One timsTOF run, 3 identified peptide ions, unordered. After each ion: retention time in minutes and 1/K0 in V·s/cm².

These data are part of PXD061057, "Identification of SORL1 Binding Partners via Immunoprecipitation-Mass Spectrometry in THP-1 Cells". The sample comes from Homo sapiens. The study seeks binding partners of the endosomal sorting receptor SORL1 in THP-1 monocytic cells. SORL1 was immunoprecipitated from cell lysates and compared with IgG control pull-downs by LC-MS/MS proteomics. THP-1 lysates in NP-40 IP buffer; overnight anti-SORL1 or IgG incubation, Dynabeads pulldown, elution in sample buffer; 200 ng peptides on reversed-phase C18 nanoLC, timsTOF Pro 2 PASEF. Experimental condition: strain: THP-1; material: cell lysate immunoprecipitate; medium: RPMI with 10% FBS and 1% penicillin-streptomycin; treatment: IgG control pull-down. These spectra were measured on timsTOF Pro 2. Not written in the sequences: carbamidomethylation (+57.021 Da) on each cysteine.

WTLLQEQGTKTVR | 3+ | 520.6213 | 19.7 min | 0.827
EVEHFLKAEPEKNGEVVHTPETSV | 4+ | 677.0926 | 18.6 min | 0.911
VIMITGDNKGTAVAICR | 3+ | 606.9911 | 20.7 min | 0.896